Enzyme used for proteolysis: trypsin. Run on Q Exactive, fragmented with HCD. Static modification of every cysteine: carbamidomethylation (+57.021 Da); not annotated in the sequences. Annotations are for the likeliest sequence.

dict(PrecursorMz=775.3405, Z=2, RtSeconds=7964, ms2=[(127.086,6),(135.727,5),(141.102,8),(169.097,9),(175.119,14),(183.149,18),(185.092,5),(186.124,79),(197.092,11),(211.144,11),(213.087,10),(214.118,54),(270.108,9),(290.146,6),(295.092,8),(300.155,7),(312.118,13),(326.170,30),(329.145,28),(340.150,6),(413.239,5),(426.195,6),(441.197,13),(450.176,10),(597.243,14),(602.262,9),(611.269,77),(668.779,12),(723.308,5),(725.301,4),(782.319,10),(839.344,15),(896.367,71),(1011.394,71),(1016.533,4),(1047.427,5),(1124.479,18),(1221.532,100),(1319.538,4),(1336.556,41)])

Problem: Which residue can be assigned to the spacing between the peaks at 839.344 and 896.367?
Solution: A residue mass of 57.021, that of glycine (G), matches the observed gap of 57.023.

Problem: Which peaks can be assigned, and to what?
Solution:
y1 +R: 175.119
y2 +D: 290.146
y3 +C: 450.176
y4 +F: 597.243
y5 +Q: 725.301
y6 +G: 782.319
y7 +G: 839.344
y8 +G: 896.367
y9 +D: 1011.394
y10 +L: 1124.479
y11 +P: 1221.532
y11^2+: 611.269
y12 +D: 1336.556
y12^2+: 668.779
b2 +NV: 214.118
b3 +D: 329.145
b4 +P: 426.195
y11-H2O^2+: 602.262
y12-NH3: 1319.538
b2-NH3: 197.092
b3-NH3: 312.118
a2: 186.124
internal PL-CO: 183.149
internal DP-CO: 185.092
internal PL: 211.144
internal DP: 213.087
internal DPL: 326.170
internal DPLD: 441.197

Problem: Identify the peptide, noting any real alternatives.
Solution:
#1 NVDPLDGGGQFCDR (almost certain)

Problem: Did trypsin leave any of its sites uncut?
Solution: It has none.